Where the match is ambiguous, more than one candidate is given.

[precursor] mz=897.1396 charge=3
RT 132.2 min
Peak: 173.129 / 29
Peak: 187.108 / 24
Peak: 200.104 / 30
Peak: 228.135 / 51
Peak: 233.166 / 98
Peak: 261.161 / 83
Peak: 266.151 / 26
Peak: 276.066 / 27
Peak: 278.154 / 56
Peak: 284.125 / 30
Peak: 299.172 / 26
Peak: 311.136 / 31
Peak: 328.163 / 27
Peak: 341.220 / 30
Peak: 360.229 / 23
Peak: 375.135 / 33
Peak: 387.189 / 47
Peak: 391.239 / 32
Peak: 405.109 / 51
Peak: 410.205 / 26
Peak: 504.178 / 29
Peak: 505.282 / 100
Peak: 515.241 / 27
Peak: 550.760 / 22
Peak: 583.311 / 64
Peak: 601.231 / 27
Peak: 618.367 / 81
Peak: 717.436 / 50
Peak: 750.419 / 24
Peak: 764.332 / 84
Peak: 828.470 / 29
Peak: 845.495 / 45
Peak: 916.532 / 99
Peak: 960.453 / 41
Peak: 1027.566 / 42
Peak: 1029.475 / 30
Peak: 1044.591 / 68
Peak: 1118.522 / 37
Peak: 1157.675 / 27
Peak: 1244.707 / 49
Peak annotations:
* 278.154 = y2 +MK
* 391.239 = y3 +L
* 505.282 = y4 +N
* 618.367 = y5 +L
* 717.436 = y6 +V
* 845.495 = y7 +Q
* 916.532 = y8 +A
* 1044.591 = y9 +Q
* 1157.675 = y10 +I
* 1244.707 = y11 +S
* 261.161 = b2 +FI
* 360.229 = b3 +V
* 764.332 = b6 +C(cam)DE
* 960.453 = b8 +PV
* 1118.522 = b10 +SA
* 828.470 = y7-NH3
* 1027.566 = y9-NH3
* 1029.475 = b9-H2O
* 233.166 = a2
* 187.108 = int(VS)
* 200.104 = int(QA)
* 228.135 = int(QV)
* 276.066 = int(C(cam)D)
* 299.172 = int(AQV)
* 328.163 = int(QAQ)
* 341.220 = int(QVL)
* 375.135 = int(VC(cam)D)
* 387.189 = int(SALD)
* 405.109 = int(C(cam)DE)
* 504.178 = int(VC(cam)DE)
* 583.311 = int(PVSALD)
Candidate peptides: {"FIVC(cam)DEPVSALDVSIQAQVLNLMK": "99%"}
Modifications: carbamidomethylation on C4
Elemental formula: C119H197N29O37S2
Monoisotopic mass: 2688.3867 Da
Precursor error: +3.8 ppm
Matched intensity: 86%
Cleavages seen: 15 of 23
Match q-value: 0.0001
Source protein: ABC transporter, ATP-binding protein (oppF4, D5RBU9)
Protein's organism: Fusobacterium nucleatum
Observed mass: 2688.397 Da
Residues whose order the peaks leave open: F1-I2, C4-E6, P7-V8, S9-A10, L11-V13, M23-K24

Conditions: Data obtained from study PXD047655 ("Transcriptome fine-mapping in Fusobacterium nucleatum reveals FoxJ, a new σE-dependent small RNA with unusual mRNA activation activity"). The sample is from Fusobacterium nucleatum subsp. nucleatum ATCC 23726. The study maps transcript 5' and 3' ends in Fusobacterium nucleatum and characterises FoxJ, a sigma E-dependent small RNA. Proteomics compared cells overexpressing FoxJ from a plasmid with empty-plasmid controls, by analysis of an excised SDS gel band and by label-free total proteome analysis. Recorded for this sample: strain: ATCC 23726; material: cells; genome: NZ_CP028109.1. Digestion of the proteins employed trypsin. Measured on Orbitrap Fusion (HCD).